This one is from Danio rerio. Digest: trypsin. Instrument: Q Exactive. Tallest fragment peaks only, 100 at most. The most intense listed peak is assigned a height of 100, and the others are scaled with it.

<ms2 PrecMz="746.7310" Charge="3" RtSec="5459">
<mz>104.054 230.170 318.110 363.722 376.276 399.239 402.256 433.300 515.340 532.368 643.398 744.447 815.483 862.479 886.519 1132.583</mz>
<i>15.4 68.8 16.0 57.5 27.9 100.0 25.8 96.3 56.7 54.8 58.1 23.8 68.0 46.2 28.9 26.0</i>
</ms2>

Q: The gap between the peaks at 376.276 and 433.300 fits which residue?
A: Spacing 57.024 -> glycine (G), residue mass 57.021.

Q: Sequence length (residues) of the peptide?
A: Peptide length = 18 residues.

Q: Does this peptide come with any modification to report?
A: Yep: a TMT 6/10/11-plex tag on the N-terminus and a TMT 6/10/11-plex tag on K18.

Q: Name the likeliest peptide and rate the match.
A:
* [TMT6plex]-TAIQTAAMDMLGGSEVGK[TMT6plex]: 99%

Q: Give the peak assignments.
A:
104.054	imm. M
230.170	cleaved tag
318.110	int. AMD
376.276	y1
402.256	b2
433.300	y2
515.340	b3
532.368	y3
643.398	b4
744.447	b5
815.483	b6
862.479	y7
886.519	b7
1132.583	b9

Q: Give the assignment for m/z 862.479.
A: m/z 862.479: y7, the last 7 residues (GGSEVGK), charge 1+.

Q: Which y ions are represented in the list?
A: y1, y2, y3 and y7.

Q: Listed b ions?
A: b2, b3, b4, b5, b6, b7 and b9.